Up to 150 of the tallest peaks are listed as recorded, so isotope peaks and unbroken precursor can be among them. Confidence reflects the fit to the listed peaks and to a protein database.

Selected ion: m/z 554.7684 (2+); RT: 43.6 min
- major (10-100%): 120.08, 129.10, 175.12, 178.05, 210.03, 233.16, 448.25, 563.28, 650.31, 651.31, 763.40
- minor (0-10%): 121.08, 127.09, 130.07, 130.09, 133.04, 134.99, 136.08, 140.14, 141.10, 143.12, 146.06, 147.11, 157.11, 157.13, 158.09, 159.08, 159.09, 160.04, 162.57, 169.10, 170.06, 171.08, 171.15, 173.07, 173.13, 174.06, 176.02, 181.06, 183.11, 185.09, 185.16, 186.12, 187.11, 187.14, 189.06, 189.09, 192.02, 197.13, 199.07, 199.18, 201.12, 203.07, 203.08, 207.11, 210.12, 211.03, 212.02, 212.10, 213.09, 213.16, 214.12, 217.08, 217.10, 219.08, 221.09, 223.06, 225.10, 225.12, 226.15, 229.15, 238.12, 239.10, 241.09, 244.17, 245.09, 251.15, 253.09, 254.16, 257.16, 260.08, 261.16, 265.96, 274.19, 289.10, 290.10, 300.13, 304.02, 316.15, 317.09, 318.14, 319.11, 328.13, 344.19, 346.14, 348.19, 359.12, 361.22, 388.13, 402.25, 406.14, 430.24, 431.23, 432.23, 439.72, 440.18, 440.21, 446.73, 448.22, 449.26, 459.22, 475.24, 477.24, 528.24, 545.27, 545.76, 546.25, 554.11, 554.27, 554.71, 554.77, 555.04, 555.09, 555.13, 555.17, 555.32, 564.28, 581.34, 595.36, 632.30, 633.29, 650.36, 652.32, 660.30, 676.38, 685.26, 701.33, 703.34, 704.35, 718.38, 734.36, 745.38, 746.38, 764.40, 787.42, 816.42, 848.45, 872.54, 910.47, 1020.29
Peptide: (pyro)-QSFLSDSSVR (0.99)
Molecular formula: C47H73N13O18 | Monoisotopic mass: 1107.5197 Da | Explained intensity: 64% | Bonds covered: 8 of 9 | Organism: Homo sapiens | Order not shown by the fragments: Q1-S2
Annotated peaks:
mz,ion
120.08,immonium F
121.08,immonium F 13C
157.11,y1-H2O+
158.09,y1-NH3+
169.10,SV-H2O internal
171.08,a2+
173.13,LS-CO internal
175.12,y1+
181.06,b2-H2O+
183.11,LS-H2O internal
187.11,SV internal
199.07,b2+
201.12,LS internal
203.07,SD internal
233.16,FL-CO internal
257.16,y2-NH3+
261.16,FL internal
274.19,y2+
290.10,SDS internal
316.15,LSD internal
318.14,a3+
328.13,b3-H2O+
344.19,y3-NH3+
346.14,b3+
348.19,SFL internal
361.22,y3+
430.24,y4-H2O+
431.23,y4-NH3+
432.23,y4-NH3+ 13C
446.73,y8-H2O++
448.25,y4+
449.26,y4+ 13C
459.22,b4+
528.24,b5-H2O+
545.27,y5-H2O+
545.76,prec-H2O++
546.25,b5+
554.77,prec++
563.28,y5+
564.28,y5+ 13C
632.30,y6-H2O+
650.31,y6+
651.31,y6+ 13C
652.32,y6+ 13C2
745.38,y7-H2O+
763.40,y7+
764.40,y7+ 13C
910.47,y8+

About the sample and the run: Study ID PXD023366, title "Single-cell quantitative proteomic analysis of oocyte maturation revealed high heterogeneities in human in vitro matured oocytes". Organism: Homo sapiens. Experimental condition: material: oocyte (single cell); time: metaphase II; treatment: in vivo maturation. The proteins underwent trypsin digestion. The fragmentation method was HCD, and the measurements were made on Q Exactive HF.